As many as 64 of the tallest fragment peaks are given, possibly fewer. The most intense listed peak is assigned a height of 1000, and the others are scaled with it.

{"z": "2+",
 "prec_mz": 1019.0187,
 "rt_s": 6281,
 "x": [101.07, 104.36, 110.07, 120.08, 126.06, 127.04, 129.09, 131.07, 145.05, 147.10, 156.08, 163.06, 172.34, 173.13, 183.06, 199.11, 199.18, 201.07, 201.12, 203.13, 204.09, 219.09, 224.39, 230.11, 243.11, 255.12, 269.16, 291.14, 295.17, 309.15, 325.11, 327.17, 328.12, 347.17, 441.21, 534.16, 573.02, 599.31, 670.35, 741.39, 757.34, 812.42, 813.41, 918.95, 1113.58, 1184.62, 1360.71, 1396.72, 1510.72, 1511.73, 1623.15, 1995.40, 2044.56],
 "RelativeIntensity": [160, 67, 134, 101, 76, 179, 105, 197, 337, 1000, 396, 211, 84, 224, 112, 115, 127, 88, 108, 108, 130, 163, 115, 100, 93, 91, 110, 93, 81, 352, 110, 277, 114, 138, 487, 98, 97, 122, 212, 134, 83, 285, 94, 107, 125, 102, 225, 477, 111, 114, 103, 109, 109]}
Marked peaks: 156.08 = y1+ +H, 269.16 = y2+ +L, 599.31 = y5+ +TQT, 670.35 = y6+ +A, 741.39 = y7+ +A, 812.42 = y8+ +A, 1113.58 = y11+ +STI, 1184.62 = y12+ +A, 1396.72 = y14+ +PD, 1510.72 = y15+ +N, 918.95 = y18++ +PTQ, 201.12 = b2+ +TV, 173.13 = a2+, 309.15 = int(PTQ-H2O), 327.17 = int(PTQ), 441.21 = int(PTQN), 101.07 = imm. Q, 110.07 = imm. H, 1511.73 = y15+ iso1
Leading candidate: TVPTQNPDASTIAAATQTLH (0.99)
Molecular formula: C86H141N25O32 | Precursor mass error: +2.6 ppm | Intensity explained: 44% | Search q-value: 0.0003 | Protein match: Flagellar associated protein (fap144, A8JG37) | Location: 52-71 | Taxon: Chlamydomonas reinhardtii | Neutral mass: 2036.023 Da | Termini: one end was not made by the enzyme | Order not shown by the fragments: T1-V2, P3-Q5, P7-D8, S10-I12, T16-T18

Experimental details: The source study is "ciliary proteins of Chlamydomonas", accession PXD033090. In terms of species, the sample is from Chlamydomonas reinhardtii. Recorded for this sample: strain: 21gr (CC-1690, mt+); genotype: wild type; material: cilia. Digestion of the proteins employed trypsin. Tandem mass spectra were obtained on Q Exactive HF by means of HCD fragmentation.